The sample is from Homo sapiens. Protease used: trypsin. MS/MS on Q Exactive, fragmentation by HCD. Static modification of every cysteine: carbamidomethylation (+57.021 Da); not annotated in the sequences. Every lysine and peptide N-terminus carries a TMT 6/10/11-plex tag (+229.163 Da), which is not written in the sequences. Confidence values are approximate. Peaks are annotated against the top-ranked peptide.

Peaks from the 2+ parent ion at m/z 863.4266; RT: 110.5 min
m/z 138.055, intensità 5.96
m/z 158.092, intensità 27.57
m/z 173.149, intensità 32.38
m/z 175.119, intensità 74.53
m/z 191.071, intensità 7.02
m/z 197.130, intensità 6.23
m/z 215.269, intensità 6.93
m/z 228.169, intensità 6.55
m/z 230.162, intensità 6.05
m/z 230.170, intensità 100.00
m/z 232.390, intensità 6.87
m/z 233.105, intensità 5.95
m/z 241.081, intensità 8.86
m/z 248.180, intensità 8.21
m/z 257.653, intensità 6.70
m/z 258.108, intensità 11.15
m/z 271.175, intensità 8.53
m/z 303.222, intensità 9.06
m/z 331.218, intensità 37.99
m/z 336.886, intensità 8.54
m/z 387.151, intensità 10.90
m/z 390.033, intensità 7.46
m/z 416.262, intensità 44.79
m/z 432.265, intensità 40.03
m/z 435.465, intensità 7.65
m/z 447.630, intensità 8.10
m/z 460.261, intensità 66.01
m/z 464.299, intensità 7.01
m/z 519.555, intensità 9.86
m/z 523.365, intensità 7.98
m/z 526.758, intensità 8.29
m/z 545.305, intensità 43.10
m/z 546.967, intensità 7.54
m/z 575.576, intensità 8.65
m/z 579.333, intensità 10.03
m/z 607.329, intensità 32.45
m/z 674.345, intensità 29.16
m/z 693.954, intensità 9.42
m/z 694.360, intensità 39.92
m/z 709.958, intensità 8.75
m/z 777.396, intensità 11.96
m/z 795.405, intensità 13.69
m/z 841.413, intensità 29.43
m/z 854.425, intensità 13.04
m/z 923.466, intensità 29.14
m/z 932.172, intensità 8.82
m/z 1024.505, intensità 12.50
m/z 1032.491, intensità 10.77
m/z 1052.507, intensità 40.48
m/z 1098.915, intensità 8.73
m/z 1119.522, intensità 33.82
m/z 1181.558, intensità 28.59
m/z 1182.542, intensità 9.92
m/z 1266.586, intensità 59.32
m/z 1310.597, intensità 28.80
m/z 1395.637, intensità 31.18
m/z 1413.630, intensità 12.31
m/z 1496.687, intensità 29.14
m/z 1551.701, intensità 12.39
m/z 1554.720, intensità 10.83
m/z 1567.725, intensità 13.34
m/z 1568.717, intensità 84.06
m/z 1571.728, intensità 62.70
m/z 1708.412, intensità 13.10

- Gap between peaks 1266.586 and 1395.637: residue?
  Peak-to-peak difference 129.051; matches glutamate (E), residue mass 129.043.

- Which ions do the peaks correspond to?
  * 230.170 = cleaved tag
* 175.119 = y1
* 460.261 = b2
* 1266.586 = y10
* 416.262 = y3
* 545.305 = y4
* 1052.507 = b7
* 432.265 = a2
* 694.360 = b4
* 331.218 = b1
* 1119.522 = y9
* 607.329 = b3
* 1395.637 = y11
* 674.345 = y5
* 923.466 = b6
* 1310.597 = b9
* 1181.558 = b8
* 158.092 = y1-NH3
* 795.405 = b5
* 854.425 = parent-H2O²⁺
* 777.396 = b5-H2O
* 258.108 = internal QE
* 387.151 = internal QEE
* 1032.491 = y8
* 579.333 = a3
* 303.222 = a1
* 271.175 = y2-NH3

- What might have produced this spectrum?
  TEFSTQEEEQLR - firm

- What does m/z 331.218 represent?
  The ion b1 accounts for m/z 331.218: the first residue (T), charge 1+.

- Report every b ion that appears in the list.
  b1, b2, b3, b4, b5, b6, b7, b8 and b9.

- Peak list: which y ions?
  y1, y3, y4, y5, y8, y9, y10 and y11.